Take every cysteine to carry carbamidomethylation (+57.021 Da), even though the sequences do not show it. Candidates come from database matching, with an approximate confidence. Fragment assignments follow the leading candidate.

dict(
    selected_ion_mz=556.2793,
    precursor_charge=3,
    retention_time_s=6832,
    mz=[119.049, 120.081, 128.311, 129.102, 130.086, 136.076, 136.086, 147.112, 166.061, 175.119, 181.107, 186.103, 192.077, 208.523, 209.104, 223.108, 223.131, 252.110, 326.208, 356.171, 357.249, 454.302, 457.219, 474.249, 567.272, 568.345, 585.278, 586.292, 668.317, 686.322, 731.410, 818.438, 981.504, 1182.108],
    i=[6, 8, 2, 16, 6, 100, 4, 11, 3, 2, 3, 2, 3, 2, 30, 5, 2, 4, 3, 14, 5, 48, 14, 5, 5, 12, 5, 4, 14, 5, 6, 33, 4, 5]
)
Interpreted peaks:
147.112  y1 +K
357.249  y3 +PI
454.302  y4 +P
568.345  y5 +N
731.410  y6 +Y
818.438  y7 +S
981.504  y8 +Y
209.104  b2 +AH
356.171  b3 +F
457.219  b4 +T
585.278  b5 +Q
686.322  b6 +T
129.102  y1-18
130.086  y1-17
567.272  b5-18
668.317  b6-18
181.107  a2
120.081  imm(F)
136.076  imm(Y)
Rank 1: AHFTQTYSYNPPIK (99%)
Mods: none
Molecular formula: C78H111N19O22
Theoretical neutral mass: 1665.8151 Da
Matched intensity: 86%
Backbone bonds with an ion: 11 of 13
Taxon: Helicobacter pylori

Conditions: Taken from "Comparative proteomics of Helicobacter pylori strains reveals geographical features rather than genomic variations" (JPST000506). The digesting enzyme was trypsin.